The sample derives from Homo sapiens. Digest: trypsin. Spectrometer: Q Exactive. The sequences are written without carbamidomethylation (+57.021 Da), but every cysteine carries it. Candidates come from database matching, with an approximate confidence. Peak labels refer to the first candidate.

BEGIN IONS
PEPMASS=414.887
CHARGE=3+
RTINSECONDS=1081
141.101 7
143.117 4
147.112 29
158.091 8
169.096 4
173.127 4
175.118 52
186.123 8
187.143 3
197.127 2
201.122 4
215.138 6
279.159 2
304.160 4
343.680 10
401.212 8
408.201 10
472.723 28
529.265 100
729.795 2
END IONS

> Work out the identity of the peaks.
- y1, 175.118
- y2, 304.160
- y3, 401.212
- y4 2+, 279.159
- y5 2+, 343.680
- y6 2+, 408.201
- y7 2+, 472.723
- y8 2+, 529.265
- b2, 186.123
- y1-NH3, 158.091
- b2-NH3, 169.096
- b3-H2O 2+, 141.101

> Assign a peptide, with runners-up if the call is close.
GKLEEQ(+0.98)RPER
Confidence: secure, 99%
Close rivals: none found

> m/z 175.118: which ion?
m/z 175.118 is due to y1, that is, the last residue (R), charge 1+.

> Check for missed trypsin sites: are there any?
1; cleavage was missed after K2.

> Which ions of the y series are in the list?
y1, y2, y3, y4, y5, y6, y7 and y8.

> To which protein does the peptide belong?
Translationally-controlled tumor protein (TPT1, P13693), residues 101 to 110.